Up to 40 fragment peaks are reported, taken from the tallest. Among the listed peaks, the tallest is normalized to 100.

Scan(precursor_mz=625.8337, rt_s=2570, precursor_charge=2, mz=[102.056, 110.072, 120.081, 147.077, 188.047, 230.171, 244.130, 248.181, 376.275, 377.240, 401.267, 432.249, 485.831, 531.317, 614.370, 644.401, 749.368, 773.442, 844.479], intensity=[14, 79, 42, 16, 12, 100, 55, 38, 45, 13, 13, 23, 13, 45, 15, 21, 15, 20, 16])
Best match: (tmt)-AMVIEAYPQ
Match confidence: 0.99
Mods: a TMT 6/10/11-plex tag on the N-terminus
Elemental formula: C54[13C]4H92N11[15N]O16S
Monoisotopic mass: 1249.6580 Da
Precursor mass error: -4.1 ppm
Explained intensity: 52%
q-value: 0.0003
Observed mass: 1249.653 Da
Cleavage: one end was not made by the enzyme
Peak assignments:
* 102.056 = Imm-E
* 147.077 = y1
* 230.171 = whole tag
* 244.130 = y2
* 432.249 = b2
* 531.317 = b3
* 644.401 = b4
* 773.442 = b5
* 844.479 = b6

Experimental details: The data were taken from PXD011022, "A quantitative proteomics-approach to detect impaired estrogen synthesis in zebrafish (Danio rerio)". Organism: Danio rerio. Recorded for this sample: material: liver; time: 21 days exposure. The proteins had been digested by trypsin. Acquisition was done on Q Exactive.